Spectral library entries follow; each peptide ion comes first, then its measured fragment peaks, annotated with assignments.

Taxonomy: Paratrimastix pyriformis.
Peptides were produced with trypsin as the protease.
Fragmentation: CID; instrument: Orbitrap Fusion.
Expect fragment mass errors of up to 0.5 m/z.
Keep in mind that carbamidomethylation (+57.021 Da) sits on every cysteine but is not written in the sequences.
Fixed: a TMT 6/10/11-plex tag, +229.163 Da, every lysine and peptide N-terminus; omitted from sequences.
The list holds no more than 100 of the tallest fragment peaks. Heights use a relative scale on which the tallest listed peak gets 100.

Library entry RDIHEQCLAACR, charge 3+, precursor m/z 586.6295
pico m/z 175.11, int. 12 <y1>
pico m/z 230.21, int. 7
pico m/z 251.27, int. 24 <b2++>
pico m/z 314.28, int. 7
pico m/z 331.18, int. 6
pico m/z 359.23, int. 9
pico m/z 362.38, int. 19
pico m/z 368.09, int. 5
pico m/z 376.32, int. 38
pico m/z 380.23, int. 6
pico m/z 385.51, int. 5
pico m/z 390.00, int. 8
pico m/z 396.02, int. 5
pico m/z 400.34, int. 7
pico m/z 406.25, int. 14 <y3>
pico m/z 410.24, int. 5
pico m/z 432.16, int. 5
pico m/z 440.87, int. 37 <b5++>
pico m/z 449.53, int. 6
pico m/z 477.23, int. 32 <y4>
pico m/z 481.65, int. 5
pico m/z 484.15, int. 21
pico m/z 485.14, int. 5
pico m/z 487.10, int. 9
pico m/z 490.60, int. 7
pico m/z 493.14, int. 6
pico m/z 496.17, int. 10
pico m/z 500.27, int. 6
pico m/z 501.43, int. 34 <b2>
pico m/z 505.01, int. 24 <b6++>
pico m/z 506.91, int. 5
pico m/z 513.65, int. 9
pico m/z 529.66, int. 10
pico m/z 530.68, int. 9
pico m/z 533.05, int. 6
pico m/z 537.28, int. 10
pico m/z 539.25, int. 22
pico m/z 545.64, int. 5
pico m/z 549.39, int. 9
pico m/z 550.43, int. 17
pico m/z 551.16, int. 6
pico m/z 553.08, int. 8
pico m/z 554.58, int. 100
pico m/z 555.30, int. 51
pico m/z 556.22, int. 61
pico m/z 564.14, int. 7
pico m/z 565.45, int. 43
pico m/z 566.79, int. 25
pico m/z 568.53, int. 10
pico m/z 569.36, int. 11
pico m/z 570.17, int. 13
pico m/z 570.87, int. 14
pico m/z 571.79, int. 6
pico m/z 572.77, int. 26 <y9++>
pico m/z 573.65, int. 26
pico m/z 575.04, int. 11
pico m/z 575.80, int. 12 <b7-H2O++>
pico m/z 577.75, int. 41
pico m/z 578.60, int. 6
pico m/z 580.79, int. 89 <parent-H2O+++>
pico m/z 596.02, int. 5
pico m/z 627.37, int. 11
pico m/z 629.39, int. 60 <y10++>
pico m/z 641.27, int. 22 <b8++>
pico m/z 668.39, int. 12
pico m/z 672.23, int. 7
pico m/z 676.84, int. 31 <b9++>
pico m/z 686.29, int. 6
pico m/z 712.34, int. 23 <b10++>
pico m/z 734.43, int. 11 <b4-NH3>
pico m/z 743.24, int. 19
pico m/z 746.87, int. 15
pico m/z 750.29, int. 24 <y6>
pico m/z 751.45, int. 18
pico m/z 755.46, int. 5
pico m/z 764.63, int. 5
pico m/z 773.34, int. 7
pico m/z 778.43, int. 5
pico m/z 792.17, int. 10
pico m/z 792.86, int. 6
pico m/z 793.48, int. 7
pico m/z 796.94, int. 5
pico m/z 800.46, int. 7
pico m/z 801.16, int. 12
pico m/z 801.87, int. 35
pico m/z 814.29, int. 6
pico m/z 842.08, int. 9
pico m/z 878.32, int. 31 <y7>
pico m/z 879.15, int. 11 <y7 M+1>
pico m/z 899.49, int. 13
pico m/z 943.54, int. 6
pico m/z 989.39, int. 5 <y8-H2O>
pico m/z 998.47, int. 7
pico m/z 1001.02, int. 7
pico m/z 1007.64, int. 24 <y8>
pico m/z 1014.37, int. 9
pico m/z 1016.57, int. 8
pico m/z 1017.49, int. 19
pico m/z 1018.49, int. 5
pico m/z 1257.58, int. 10 <y10>
Confidence: high, 99%

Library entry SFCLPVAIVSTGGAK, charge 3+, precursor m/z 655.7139
pico m/z 282.10, int. 1
pico m/z 331.54, int. 1
pico m/z 357.35, int. 2
pico m/z 366.34, int. 1
pico m/z 374.25, int. 1
pico m/z 375.16, int. 3 <y6++>
pico m/z 376.29, int. 44 <y1>
pico m/z 377.17, int. 3 <y1 M+1>
pico m/z 424.57, int. 2
pico m/z 445.87, int. 8
pico m/z 447.25, int. 18 <y2>
pico m/z 448.22, int. 2 <y2 M+1>
pico m/z 467.25, int. 3
pico m/z 473.13, int. 2
pico m/z 481.55, int. 8 <y8++>
pico m/z 486.39, int. 1
pico m/z 502.23, int. 2
pico m/z 502.87, int. 14 <b7++>
pico m/z 504.31, int. 47 <y3>
pico m/z 505.41, int. 4 <y3 M+1>
pico m/z 537.64, int. 2
pico m/z 538.27, int. 2
pico m/z 543.07, int. 3
pico m/z 559.40, int. 33 <b8++>
pico m/z 560.47, int. 2
pico m/z 561.31, int. 43 <y4>
pico m/z 562.17, int. 4 <y4 M+1>
pico m/z 586.35, int. 1
pico m/z 607.83, int. 1
pico m/z 608.93, int. 60 <b9++>
pico m/z 610.60, int. 2
pico m/z 634.89, int. 2
pico m/z 637.82, int. 6
pico m/z 639.54, int. 2
pico m/z 643.66, int. 100 <b10-H2O++>
pico m/z 645.31, int. 2 <y5-NH3>
pico m/z 646.35, int. 2
pico m/z 647.27, int. 1
pico m/z 662.35, int. 5 <y5>
pico m/z 671.82, int. 2
pico m/z 679.94, int. 2
pico m/z 684.95, int. 2
pico m/z 692.86, int. 2
pico m/z 693.93, int. 47 <b11-H2O++>
pico m/z 702.58, int. 2
pico m/z 703.25, int. 2
pico m/z 713.30, int. 5
pico m/z 721.69, int. 2
pico m/z 722.45, int. 89 <b12-H2O++>
pico m/z 723.74, int. 4
pico m/z 731.45, int. 8 <b12++ or y6-H2O>
pico m/z 732.59, int. 1
pico m/z 737.38, int. 4 <b4>
pico m/z 738.44, int. 1 <b4 M+1>
pico m/z 741.88, int. 1
pico m/z 749.47, int. 15 <y6>
pico m/z 750.78, int. 3
pico m/z 751.53, int. 2
pico m/z 759.72, int. 22 <b13++>
pico m/z 760.39, int. 16
pico m/z 777.22, int. 1
pico m/z 786.39, int. 1
pico m/z 794.47, int. 1
pico m/z 795.55, int. 79 <b14++>
pico m/z 798.56, int. 2
pico m/z 848.54, int. 3 <y7>
pico m/z 890.40, int. 8
pico m/z 891.29, int. 3
pico m/z 933.52, int. 2 <b6>
pico m/z 961.62, int. 3 <y8>
pico m/z 1004.48, int. 8 <b7>
pico m/z 1005.61, int. 2 <b7 M+1>
pico m/z 1074.62, int. 2
pico m/z 1075.57, int. 2
pico m/z 1117.68, int. 8 <b8>
pico m/z 1118.66, int. 3 <b8 M+1>
pico m/z 1216.83, int. 3
Confidence: high, 99%